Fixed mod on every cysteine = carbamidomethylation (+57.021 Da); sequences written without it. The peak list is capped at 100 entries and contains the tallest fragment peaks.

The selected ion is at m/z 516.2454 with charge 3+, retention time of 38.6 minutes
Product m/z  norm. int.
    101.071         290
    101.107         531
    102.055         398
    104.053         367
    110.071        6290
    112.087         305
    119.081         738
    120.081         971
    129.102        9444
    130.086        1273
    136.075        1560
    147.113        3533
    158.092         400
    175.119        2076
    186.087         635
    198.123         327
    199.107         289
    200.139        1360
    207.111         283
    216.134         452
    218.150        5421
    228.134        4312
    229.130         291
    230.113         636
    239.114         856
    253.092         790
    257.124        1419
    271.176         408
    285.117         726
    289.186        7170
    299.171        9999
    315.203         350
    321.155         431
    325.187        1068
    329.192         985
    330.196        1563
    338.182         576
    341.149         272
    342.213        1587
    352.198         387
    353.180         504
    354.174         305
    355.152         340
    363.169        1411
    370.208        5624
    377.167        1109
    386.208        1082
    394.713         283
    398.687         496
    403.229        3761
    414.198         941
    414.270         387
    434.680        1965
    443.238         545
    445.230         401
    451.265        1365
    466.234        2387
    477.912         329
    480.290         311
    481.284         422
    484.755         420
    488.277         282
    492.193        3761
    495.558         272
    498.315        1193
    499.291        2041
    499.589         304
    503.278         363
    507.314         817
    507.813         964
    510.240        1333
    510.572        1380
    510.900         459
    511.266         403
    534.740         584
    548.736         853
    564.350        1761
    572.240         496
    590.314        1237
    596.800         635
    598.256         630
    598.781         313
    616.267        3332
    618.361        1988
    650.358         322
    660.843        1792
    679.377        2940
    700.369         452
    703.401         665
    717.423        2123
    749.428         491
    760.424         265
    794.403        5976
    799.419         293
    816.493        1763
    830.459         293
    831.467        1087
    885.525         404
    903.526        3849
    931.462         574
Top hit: RENDTHDDIIYR, probability 0.99
Mods: none | Formula: C64H99N21O24 | Backbone bonds with an ion: 7 of 11 | Residues the ladder does not order: R1-T5
Peak assignments:
m/z 175.119: y1
m/z 338.182: y2
m/z 451.265: y3
m/z 564.350: y4
m/z 679.377: y5
m/z 794.403: y6
m/z 931.462: y7
m/z 466.234: y7 2+
m/z 616.267: b5
m/z 377.167: b6 2+
m/z 434.680: b7 2+
m/z 492.193: b8 2+
m/z 548.736: b9 2+
m/z 158.092: y1-NH3
m/z 321.155: y2-NH3
m/z 598.256: b5-H2O
m/z 510.240: precursor-H2O 3+
m/z 510.572: precursor-NH3 3+
m/z 102.055: immonium E
m/z 110.071: immonium H
m/z 112.087: immonium R-NH3
m/z 136.075: immonium Y
Probably mixed in: KSVVTASIAR/2 at m/z 516.31, with b2 216.134, b3 315.203, b4 414.270, y7 717.423, y8 816.493, y9 903.526

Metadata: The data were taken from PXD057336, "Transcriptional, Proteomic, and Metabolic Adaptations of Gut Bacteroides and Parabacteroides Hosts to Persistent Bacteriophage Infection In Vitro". Protease for the digest: trypsin. How were the spectra acquired? On Orbitrap Exploris 480, using HCD.